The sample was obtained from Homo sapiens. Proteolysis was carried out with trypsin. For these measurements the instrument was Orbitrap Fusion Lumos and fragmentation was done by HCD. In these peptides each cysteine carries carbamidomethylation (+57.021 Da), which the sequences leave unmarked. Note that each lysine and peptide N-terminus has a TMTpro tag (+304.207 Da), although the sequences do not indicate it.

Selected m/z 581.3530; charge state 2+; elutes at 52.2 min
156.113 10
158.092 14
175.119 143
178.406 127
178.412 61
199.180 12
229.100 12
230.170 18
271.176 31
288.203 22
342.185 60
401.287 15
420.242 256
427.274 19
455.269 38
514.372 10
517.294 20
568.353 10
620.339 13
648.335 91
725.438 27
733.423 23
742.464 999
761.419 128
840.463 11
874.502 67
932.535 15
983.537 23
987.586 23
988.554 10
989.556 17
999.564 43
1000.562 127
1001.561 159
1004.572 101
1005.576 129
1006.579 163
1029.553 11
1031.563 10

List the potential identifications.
{"DPMLILR": "99%"}

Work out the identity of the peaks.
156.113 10 unassigned
158.092 14 y(1)-NH3
175.119 143 y(1)
178.406 127 unassigned
178.412 61 unassigned
199.180 12 unassigned
229.100 12 int. PM
230.170 18 unassigned
271.176 31 y(2)-NH3
288.203 22 y(2)
342.185 60 int. PML
401.287 15 y(3)
420.242 256 b(1)
427.274 19 unassigned
455.269 38 int. PMLI
514.372 10 y(4)
517.294 20 b(2)
568.353 10 int. PMLIL
620.339 13 a(3)
648.335 91 b(3)
725.438 27 y(6)-NH3
733.423 23 a(4)
742.464 999 y(6)
761.419 128 b(4)
840.463 11 unassigned
874.502 67 b(5)
932.535 15 unassigned
983.537 23 unassigned
987.586 23 b(6)
988.554 10 unassigned
989.556 17 unassigned
999.564 43 unassigned
1000.562 127 unassigned
1001.561 159 unassigned
1004.572 101 unassigned
1005.576 129 unassigned
1006.579 163 unassigned
1029.553 11 unassigned
1031.563 10 unassigned

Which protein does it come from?
Single Ig IL-1-related receptor (SIGIRR, Q6IA17), residues 329 to 335.

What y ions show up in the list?
y1, y2, y3, y4 and y6.